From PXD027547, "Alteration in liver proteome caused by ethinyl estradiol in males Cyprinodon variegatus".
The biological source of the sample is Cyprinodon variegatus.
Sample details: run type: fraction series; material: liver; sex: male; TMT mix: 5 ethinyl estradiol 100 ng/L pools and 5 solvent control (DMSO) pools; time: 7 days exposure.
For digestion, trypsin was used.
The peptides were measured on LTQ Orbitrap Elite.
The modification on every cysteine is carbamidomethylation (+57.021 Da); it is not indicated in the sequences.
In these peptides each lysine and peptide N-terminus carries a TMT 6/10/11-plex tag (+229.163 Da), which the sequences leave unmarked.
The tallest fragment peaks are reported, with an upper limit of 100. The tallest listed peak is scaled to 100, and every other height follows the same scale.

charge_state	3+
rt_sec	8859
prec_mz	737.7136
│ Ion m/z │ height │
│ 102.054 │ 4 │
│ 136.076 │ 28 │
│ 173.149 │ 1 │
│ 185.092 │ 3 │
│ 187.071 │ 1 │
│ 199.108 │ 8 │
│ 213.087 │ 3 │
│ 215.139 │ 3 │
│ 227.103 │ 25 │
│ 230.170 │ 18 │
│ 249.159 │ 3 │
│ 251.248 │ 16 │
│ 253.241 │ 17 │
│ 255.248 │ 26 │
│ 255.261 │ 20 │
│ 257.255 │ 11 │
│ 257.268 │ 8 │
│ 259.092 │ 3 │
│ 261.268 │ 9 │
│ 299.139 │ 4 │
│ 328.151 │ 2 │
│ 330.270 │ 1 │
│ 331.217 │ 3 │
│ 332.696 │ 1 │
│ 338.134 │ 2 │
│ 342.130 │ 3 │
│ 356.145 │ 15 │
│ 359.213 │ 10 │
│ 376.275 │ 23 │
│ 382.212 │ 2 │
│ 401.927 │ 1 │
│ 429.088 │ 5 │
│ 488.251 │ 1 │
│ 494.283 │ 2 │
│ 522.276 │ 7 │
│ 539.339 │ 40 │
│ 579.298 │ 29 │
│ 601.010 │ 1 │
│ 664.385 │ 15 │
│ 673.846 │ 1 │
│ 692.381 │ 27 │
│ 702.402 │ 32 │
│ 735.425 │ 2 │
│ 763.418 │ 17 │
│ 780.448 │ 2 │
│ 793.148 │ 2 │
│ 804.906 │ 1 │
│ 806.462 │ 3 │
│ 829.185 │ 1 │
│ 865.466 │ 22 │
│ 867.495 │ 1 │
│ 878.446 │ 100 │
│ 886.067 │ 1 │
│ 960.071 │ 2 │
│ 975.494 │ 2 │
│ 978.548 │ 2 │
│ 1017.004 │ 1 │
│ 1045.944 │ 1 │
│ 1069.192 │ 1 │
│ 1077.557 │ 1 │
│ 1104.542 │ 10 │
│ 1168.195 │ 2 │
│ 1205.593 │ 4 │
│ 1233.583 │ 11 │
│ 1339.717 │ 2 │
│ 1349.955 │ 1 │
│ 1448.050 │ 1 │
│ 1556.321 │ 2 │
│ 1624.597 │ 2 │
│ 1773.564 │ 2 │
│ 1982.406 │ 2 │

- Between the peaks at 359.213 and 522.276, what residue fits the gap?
  Measured gap 163.063 versus residue mass 163.063: a match to tyrosine (Y).

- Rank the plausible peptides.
  - EYGIADPEEIYYYK, 99%

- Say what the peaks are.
  102.05 Imm-E, 136.08 Imm-Y, 185.09 internal DP-CO, 187.07 internal AD, 199.11 internal PE-CO, 213.09 internal DP, 227.10 internal PE, 230.17 tag ion, 259.09 internal EE, 331.22 a1+, 338.13 internal PEE-H2O, 342.13 internal DPE, 356.15 internal PEE, 359.21 b1+, 376.28 y1+, 494.28 a2+, 522.28 b2+, 539.34 y2+, 579.30 b3+, 664.39 a4+, 692.38 b4+, 702.40 y3+, 735.43 a5+, 763.42 b5+, 865.47 y4+, 878.45 b6+, 975.49 b7+, 978.55 y5+, 1104.54 b8+, 1205.59 a9+, 1233.58 b9+

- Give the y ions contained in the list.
  y1, y2, y3, y4 and y5.

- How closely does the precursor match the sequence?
  m/z (calc) = 737.7136; error = 0.0 ppm.